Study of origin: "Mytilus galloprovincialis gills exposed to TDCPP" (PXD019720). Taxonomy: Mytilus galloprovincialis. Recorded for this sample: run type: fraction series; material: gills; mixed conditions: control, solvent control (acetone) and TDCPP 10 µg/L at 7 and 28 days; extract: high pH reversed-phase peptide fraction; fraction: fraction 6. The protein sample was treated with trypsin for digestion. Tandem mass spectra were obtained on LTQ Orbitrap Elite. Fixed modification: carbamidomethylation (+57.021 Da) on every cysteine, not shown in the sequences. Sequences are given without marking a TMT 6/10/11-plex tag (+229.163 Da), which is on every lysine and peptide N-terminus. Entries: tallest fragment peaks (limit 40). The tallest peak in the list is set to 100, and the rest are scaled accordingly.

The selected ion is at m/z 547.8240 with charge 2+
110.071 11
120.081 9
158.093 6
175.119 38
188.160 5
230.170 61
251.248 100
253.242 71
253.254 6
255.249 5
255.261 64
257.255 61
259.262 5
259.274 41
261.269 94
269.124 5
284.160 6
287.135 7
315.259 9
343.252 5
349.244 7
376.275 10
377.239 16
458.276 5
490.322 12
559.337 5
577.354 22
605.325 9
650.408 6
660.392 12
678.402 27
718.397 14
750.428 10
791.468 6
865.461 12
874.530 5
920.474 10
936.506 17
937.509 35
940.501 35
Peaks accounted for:
120.081: immonium F
158.093: y_1-NH3
175.119: y_1
230.170: intact tag
287.135: y_2-NH3
349.244: a_1
377.239: b_1
490.322: b_2
577.354: b_3
605.325: y_5
650.408: a_4
660.392: b_4-H2O
678.402: b_4
Assignment: FLSTLER
Certainty: 99%
Modified residues: only the fixed ones; Formula: C47[13C]4H84N11[15N]O14; Monoisotopic mass: 1093.6334 Da; Precursor mass error: -0.0 ppm; Explained intensity: 26%; Bond coverage: 5 of 6; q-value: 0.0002